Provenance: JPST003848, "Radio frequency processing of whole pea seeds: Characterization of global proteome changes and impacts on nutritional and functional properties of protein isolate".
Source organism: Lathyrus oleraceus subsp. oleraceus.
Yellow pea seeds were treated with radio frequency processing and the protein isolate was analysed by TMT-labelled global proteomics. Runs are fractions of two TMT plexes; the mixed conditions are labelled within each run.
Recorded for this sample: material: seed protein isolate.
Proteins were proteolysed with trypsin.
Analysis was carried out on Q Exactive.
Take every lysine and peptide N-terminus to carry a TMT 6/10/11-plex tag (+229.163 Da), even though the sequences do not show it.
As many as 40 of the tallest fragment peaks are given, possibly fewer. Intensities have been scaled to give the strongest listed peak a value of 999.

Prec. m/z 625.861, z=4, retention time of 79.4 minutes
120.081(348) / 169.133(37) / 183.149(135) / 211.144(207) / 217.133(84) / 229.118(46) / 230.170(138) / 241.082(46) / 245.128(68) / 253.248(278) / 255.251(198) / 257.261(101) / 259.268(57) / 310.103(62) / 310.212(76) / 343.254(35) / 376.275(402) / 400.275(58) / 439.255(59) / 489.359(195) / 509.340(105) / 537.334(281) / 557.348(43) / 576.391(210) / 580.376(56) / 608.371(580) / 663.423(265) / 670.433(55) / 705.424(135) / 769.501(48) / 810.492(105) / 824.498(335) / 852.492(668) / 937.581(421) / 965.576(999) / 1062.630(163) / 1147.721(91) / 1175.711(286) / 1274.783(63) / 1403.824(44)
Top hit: LGHAPFIPLVEESAFSSLK 0.99
Modifications: only the fixed ones; Chemical formula: C112[13C]8H188N24[15N]2O31; Intensity explained: 88%; Bonds covered: 16 of 18; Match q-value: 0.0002; Source protein: Elongation factor 1-gamma (KIW84_015908, A0A9D5BRZ7); Location: 116-134; Protein's organism: Pisum sativum; Order not shown by the fragments: E12-A14
Explained peaks: 965.576 is b7, 852.492 is b6, 608.371 is b4, 937.581 is a7, 376.275 is y1, 120.081 is immonium F, 824.498 is a6, 1175.711 is b9, 537.334 is b3, 663.423 is y4, 576.391 is y3, 211.144 is int(IP), 489.359 is y2, 1062.630 is b8, 230.170 is tag ion, 183.149 is int(IP-CO), 705.424 is b5, 810.492 is y5, 509.340 is a3, 1147.721 is a9, 217.133 is int(PF-CO), 310.212 is int(PLV), 245.128 is int(PF), 1274.783 is b10, 439.255 is int(PLVE), 400.275 is b2, 580.376 is a4, 229.118 is int(VE), 1403.824 is b11, 343.254 is b1